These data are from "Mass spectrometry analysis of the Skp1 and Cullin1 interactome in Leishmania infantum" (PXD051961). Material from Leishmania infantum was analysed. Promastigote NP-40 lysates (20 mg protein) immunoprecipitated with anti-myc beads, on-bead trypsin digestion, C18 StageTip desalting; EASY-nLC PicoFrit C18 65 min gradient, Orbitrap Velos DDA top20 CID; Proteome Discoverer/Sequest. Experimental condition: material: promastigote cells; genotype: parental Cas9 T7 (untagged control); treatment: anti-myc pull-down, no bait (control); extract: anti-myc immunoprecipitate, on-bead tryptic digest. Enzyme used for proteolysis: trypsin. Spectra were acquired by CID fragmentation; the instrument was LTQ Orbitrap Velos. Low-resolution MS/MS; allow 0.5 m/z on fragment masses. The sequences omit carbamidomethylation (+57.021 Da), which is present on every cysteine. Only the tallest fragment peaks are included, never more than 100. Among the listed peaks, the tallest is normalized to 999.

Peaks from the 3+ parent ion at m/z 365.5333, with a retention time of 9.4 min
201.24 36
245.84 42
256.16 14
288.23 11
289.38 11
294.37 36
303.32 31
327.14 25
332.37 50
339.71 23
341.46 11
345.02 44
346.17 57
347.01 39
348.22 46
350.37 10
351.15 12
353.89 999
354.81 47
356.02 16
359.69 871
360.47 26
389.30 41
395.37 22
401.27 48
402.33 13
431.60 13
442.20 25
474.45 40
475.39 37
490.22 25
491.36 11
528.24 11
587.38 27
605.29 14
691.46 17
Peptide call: KSPEYTTLR (probable, 95%)
Formula: C48H79N13O16
Calculated monoisotopic mass: 1093.5768 Da
Precursor mass error: +1.2 ppm
Matched intensity: 74%
Taxon: Leishmania infantum
Order taken from the database: K1-E4, T7-R9
Marked peaks:
* 389.30 = y3 +TLR
* 490.22 = y4 +T
* 245.84 = y4(2+)
* 327.14 = y5(2+) +Y
* 442.20 = b4
* 303.32 = b5(2+) +Y
* 353.89 = b6(2+) +T
* 359.69 = prec-H2O(3+)
* 491.36 = y4 isotope